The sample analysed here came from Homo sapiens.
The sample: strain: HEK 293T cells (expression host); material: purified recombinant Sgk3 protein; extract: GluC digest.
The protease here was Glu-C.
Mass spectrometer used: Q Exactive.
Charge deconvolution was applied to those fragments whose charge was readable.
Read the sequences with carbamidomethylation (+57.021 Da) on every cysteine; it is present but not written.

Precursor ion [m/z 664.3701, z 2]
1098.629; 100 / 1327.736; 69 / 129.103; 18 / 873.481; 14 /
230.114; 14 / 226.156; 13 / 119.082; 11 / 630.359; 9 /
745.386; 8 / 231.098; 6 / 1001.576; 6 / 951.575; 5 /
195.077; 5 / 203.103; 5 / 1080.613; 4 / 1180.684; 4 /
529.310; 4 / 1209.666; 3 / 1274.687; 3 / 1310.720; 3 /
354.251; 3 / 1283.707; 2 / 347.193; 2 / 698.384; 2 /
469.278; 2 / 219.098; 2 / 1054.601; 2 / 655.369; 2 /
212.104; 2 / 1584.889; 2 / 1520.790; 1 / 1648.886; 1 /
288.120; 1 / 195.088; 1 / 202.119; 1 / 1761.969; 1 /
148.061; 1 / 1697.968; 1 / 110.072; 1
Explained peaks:
* 148.061 = y_1
* 202.119 = a_2
* 212.104 = b_2-H2O
* 226.156 = int PK
* 230.114 = b_2
* 354.251 = int PKK
* 469.278 = int PKKD
* 529.310 = y_4
* 630.359 = y_5
* 655.369 = parent-H2O(2+)
* 698.384 = b_6
* 745.386 = y_6
* 873.481 = y_7
* 1001.576 = y_8
* 1080.613 = y_9-H2O
* 1098.629 = y_9
* 1180.684 = b_10
* 1209.666 = y_10-NH3
* 1327.736 = parent
Best hit: TQPKKDTPRKE (99%)
PTMs: none
Calculated monoisotopic mass: 1326.7256 Da
Precursor mass error: +0.1 ppm
Backbone bonds with an ion: 7 of 10
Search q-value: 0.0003
Observed mass: 1326.726 Da
Order not fixed by the main ion series: T1-Q2, P8-K10